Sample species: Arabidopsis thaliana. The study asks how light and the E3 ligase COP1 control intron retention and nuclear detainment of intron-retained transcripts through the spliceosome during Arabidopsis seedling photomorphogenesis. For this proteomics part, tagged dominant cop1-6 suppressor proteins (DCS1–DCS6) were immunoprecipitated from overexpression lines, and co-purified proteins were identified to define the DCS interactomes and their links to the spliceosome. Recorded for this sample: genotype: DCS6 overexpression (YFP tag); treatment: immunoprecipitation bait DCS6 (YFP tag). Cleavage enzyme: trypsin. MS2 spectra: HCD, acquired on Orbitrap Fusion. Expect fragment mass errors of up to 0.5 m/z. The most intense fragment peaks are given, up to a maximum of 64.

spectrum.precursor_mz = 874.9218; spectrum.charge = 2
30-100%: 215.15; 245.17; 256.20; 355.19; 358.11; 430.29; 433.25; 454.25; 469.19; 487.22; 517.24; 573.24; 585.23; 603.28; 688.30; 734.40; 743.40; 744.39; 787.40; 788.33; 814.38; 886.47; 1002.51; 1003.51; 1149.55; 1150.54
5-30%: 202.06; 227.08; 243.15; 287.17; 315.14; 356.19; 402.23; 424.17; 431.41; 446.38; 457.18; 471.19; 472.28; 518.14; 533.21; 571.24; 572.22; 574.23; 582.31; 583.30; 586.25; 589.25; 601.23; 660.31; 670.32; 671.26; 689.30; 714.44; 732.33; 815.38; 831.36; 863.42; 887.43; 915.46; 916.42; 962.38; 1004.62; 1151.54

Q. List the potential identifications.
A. EIEDLFSTAPESPWK (prob. 99%)

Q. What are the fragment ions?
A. 215.15 is a2; 243.15 is b2; 315.14 is y2-H2O; 430.29 is y3; 469.19 is b4-H2O; 487.22 is b4; 517.24 is y4; 582.31 is b5-H2O; 743.40 is y6; 744.39 is y6 iso1; 814.38 is y7; 915.46 is y8; 1002.51 is y9; 1003.51 is y9 iso1; 1149.55 is y10

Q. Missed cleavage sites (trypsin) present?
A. No.